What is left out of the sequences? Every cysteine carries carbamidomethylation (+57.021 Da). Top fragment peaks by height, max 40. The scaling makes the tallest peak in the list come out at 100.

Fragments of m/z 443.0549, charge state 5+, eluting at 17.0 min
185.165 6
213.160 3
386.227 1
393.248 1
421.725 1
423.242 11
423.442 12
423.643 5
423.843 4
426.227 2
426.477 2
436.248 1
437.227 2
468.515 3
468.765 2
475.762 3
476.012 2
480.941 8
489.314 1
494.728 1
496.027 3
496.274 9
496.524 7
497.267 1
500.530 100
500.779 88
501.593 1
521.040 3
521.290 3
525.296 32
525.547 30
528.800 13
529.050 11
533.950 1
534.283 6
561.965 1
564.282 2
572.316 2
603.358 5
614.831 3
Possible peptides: {"LVQRPKTARDFQPANKRSV": "high"}
Molecular formula: C96H163N33O27
Theoretical neutral mass: 2210.2396 Da
Error: -0.7 ppm
Matched intensity: 7%
Cleavages seen: 6 of 18
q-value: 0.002
Measured neutral mass: 2210.238 Da
Stretches of unproven order: L1-V2, Q3-R4, P5-K6, T7-Q12, P13-A14, K16-V19
What each peak is:
185.165 6 a2
213.160 3 b2
386.227 1 y7(2+)
393.248 1 none
421.725 1 none
423.242 11 none
423.442 12 none
423.643 5 none
423.843 4 none
426.227 2 none
426.477 2 none
436.248 1 none
437.227 2 none
468.515 3 none
468.765 2 none
475.762 3 none
476.012 2 none
480.941 8 b12(3+)
489.314 1 y4
494.728 1 none
496.027 3 none
496.274 9 none
496.524 7 none
497.267 1 y13(3+)
500.530 100 none
500.779 88 none
501.593 1 none
521.040 3 none
521.290 3 none
525.296 32 none
525.547 30 none
528.800 13 none
529.050 11 none
533.950 1 none
534.283 6 none
561.965 1 none
564.282 2 none
572.316 2 y15(3+)
603.358 5 y5
614.831 3 none

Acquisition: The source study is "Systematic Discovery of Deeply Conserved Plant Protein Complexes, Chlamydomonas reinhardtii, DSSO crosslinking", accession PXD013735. The analysed material came from Chlamydomonas reinhardtii. Sample conditions: run type: fraction series; strain: UTEX 90; material: whole-cell native extract; treatment: DSSO crosslinking (0.5 mM, 1 hour); extract: size exclusion chromatography fraction of native extract; fraction: SEC fraction 16. The proteins underwent chymotrypsin digestion. MS/MS on Orbitrap Fusion Lumos, fragmentation by CID.